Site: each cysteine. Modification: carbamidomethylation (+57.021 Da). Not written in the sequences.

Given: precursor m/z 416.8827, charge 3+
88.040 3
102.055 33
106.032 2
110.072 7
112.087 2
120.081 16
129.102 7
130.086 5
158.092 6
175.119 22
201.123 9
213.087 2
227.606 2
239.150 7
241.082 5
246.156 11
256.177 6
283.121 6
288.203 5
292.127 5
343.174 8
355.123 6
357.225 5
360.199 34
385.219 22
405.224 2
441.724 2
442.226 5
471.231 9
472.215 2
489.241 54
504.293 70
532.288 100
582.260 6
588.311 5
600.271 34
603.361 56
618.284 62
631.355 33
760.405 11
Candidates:
#1 VREFVEENAR - 99%
Elemental formula: C53H85N17O18 | Intensity explained: 88% | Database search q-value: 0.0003 | Species: Nematostella vectensis | Neutral mass: 1247.626 Da
Ion assignments: 532.288 is b4, 504.293 is a4, 618.284 is y5, 603.361 is a5, 489.241 is y4, 600.271 is y5-H2O, 360.199 is y3, 102.055 is imm(E), 631.355 is b5, 175.119 is y1, 385.219 is b3, 120.081 is b2-NH3++, 246.156 is y2, 760.405 is b6, 471.231 is y4-H2O, 343.174 is y3-NH3, 239.150 is b2-NH3, 158.092 is y1-NH3, 256.177 is b2, 357.225 is a3, 112.087 is imm(R-NH3), 472.215 is y4-NH3

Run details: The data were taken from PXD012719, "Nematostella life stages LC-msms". The sample derives from Nematostella vectensis. Proteins were digested with trypsin. Instrument: Q Exactive. The software merged each recognised isotope cluster into one peak at charge 1.